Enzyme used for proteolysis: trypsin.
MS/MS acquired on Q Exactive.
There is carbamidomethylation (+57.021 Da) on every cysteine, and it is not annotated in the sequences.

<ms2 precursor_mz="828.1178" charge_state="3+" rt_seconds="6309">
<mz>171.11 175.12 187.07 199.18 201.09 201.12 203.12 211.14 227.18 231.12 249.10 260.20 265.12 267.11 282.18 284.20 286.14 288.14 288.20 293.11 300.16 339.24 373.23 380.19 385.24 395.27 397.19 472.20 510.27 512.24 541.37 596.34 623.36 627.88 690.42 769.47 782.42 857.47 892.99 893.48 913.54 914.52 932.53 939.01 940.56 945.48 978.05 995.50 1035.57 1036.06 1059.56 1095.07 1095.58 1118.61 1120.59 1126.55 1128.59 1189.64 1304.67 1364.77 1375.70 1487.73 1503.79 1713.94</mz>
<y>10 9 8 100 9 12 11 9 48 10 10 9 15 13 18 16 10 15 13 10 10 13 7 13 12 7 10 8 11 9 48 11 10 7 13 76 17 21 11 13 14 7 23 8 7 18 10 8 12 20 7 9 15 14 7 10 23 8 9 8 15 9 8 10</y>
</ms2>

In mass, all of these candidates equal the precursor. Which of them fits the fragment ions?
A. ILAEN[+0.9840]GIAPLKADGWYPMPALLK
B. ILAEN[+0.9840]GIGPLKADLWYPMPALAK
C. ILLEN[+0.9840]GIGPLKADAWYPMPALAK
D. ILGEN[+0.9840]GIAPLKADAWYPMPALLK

The peptide is ILGEN[+0.9840]GIAPLKADAWYPMPALLK (D). b and y ions matched to peaks: 8 for A, 8 for B, 2 for C and 18 for D.

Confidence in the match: 98%
Fragment annotation: 171.11 (int LG); 187.07 (int GE); 199.18 (a2+); 211.14 (int PL); 227.18 (b2+); 260.20 (y2+); 282.18 (int IAP); 284.20 (b3+); 286.14 (int N[+0.9840]GI); 300.16 (int LGE); 339.24 (int PLK); 385.24 (y7++); 395.27 (int IAPL); 397.19 (int PMPA); 510.27 (int PMPAL); 541.37 (y5+); 596.34 (int PLKADA); 623.36 (int PMPALL); 769.47 (y7+); 857.47 (y15++); 892.99 (y16++); 932.53 (y8+); 978.05 (y18++); 1035.57 (y19++); 1036.06 (y19++ isotope); 1118.61 (y9+); 1128.59 (y21++); 1189.64 (y10+); 1304.67 (y11+); 1375.70 (y12+); 1503.79 (y13+); 1713.94 (y15+)